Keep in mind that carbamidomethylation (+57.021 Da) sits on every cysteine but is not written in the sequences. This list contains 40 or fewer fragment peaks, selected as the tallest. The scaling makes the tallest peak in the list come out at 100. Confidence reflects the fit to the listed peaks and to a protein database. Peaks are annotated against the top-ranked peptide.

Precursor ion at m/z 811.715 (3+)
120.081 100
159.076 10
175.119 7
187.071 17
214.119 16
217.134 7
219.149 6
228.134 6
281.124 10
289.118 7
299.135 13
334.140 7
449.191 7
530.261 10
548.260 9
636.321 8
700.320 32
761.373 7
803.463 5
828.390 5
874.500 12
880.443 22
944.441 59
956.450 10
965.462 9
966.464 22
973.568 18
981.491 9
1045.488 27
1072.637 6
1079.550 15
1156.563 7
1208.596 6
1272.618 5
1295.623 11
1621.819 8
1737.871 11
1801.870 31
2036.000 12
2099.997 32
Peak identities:
175.119	y1
700.320	y6
944.441	y8
1045.488	y9
1272.618	y11
1801.870	y16
2099.997	y19
187.071	b2
334.140	b3
636.321	y6-CH4SO
880.443	y8-CH4SO
981.491	y9-CH4SO
1737.871	y16-CH4SO
2036.000	y19-CH4SO
159.076	a2
228.134	QV internal
281.124	PSN-H2O internal
299.135	PSN internal
530.261	PGFLD internal
120.081	Imm-F
ID: DAFPSNPGFLDQVTPFPSHM[Oxidation]GR [highly likely, 90%]
Modified residues: oxidation on M20 | Formula: C109H157N29O33S | Share of listed intensity explained: 69% | Cleavages seen: 8 of 21 | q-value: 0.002 | Stretches of unproven order: D1-A2, P4-N6, P7-D11, Q12-V13, P15-F16, P17-G21

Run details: The sample was sourced from Nicotiana benthamiana. Recorded for this sample: material: leaf; extract: streptavidin-enriched biotinylated proteins; treatment: biotin labelling; method: Q Exactive HF, top7; pooled peak list. The peptides come from proteins digested with trypsin. Fragment m/z values are singly charged equivalents where a charge could be assigned, and as recorded otherwise.